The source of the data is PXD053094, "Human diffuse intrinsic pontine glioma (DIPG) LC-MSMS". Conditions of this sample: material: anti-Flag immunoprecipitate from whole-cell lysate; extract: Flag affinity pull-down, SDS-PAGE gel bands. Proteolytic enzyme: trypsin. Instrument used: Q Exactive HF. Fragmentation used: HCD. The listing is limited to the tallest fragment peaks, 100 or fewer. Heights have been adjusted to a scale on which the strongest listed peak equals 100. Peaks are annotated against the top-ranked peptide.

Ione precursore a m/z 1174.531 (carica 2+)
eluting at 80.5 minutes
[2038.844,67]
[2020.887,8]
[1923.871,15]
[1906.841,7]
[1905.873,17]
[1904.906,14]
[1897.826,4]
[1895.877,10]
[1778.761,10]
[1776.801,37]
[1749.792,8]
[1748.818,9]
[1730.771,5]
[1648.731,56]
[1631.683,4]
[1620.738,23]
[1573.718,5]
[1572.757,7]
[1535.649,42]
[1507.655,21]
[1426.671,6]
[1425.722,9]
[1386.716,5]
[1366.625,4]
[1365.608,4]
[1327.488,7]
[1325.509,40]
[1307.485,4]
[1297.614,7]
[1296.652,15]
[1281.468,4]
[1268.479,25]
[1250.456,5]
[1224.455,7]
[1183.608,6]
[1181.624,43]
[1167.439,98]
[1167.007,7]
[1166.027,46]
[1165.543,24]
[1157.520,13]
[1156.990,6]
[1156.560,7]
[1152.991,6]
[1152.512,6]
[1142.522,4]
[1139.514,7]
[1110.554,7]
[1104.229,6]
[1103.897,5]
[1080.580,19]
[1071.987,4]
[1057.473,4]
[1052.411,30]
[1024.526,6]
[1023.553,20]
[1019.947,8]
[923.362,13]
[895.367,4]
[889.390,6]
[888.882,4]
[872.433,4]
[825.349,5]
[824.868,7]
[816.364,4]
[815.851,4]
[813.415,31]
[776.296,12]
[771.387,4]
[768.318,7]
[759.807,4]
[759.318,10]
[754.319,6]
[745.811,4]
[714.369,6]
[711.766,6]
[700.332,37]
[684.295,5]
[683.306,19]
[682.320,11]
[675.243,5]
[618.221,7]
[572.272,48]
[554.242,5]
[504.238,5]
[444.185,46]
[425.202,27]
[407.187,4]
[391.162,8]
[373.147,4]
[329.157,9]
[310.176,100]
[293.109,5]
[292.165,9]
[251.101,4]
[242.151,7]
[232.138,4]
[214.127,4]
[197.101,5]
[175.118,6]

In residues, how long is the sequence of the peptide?
Peptide length = 20 residues.

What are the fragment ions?
310.176 is y2+ +YK, 425.202 is y3+ +D, 572.272 is y4+ +F, 700.332 is y5+ +Q, 813.415 is y6+ +L, 1023.553 is y8+ +PL, 1080.580 is y9+ +G, 1181.624 is y10+ +T, 1296.652 is y11+ +D, 1572.757 is y13+ +FE, 1904.906 is y16+ +C(pam)GT, 214.127 is b2+ +GR, 329.157 is b3+ +D, 444.185 is b4+ +D, 618.221 is b5+ +C(pam), 675.243 is b6+ +G, 776.296 is b7+ +T, 923.362 is b8+ +F, 1052.411 is b9+ +E, 1167.439 is b10+ +D, 1268.479 is b11+ +T, 1325.509 is b12+ +G, 1535.649 is b14+ +PL, 768.318 is b14++, 1648.731 is b15+ +L, 824.868 is b15++, 1776.801 is b16+ +Q, 888.882 is b16++, 1923.871 is b17+ +F, 1019.947 is b18++ +D, 292.165 is y2-H2O+, 407.187 is y3-H2O+, 682.320 is y5-H2O+, 683.306 is y5-NH3+, 197.101 is b2-NH3+, 1250.456 is b11-H2O+, 1307.485 is b12-H2O+, 759.318 is b14-H2O++, 759.807 is b14-NH3++, 1631.683 is b15-NH3+, 815.851 is b15-H2O++, 816.364 is b15-NH3++, 1905.873 is b17-H2O+, 1906.841 is b17-NH3+, 2020.887 is b18-H2O+, 1507.655 is a14+, 1620.738 is a15+, 1165.543 is precursor-H2O++, 1166.027 is precursor-NH3++, 242.151 is int LQ, 391.162 is int QFD, 889.390 is b16++ iso1

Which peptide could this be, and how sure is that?
GRDDC(pam)GTFEDTGPLLQFDYK
Confidence: 90%
Competing matches: none

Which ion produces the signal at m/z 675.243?
m/z 675.243 represents b6+, namely the first 6 residues (GRDDCG), charge 1+.

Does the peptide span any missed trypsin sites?
The chain stayed uncut after R2, which makes 1.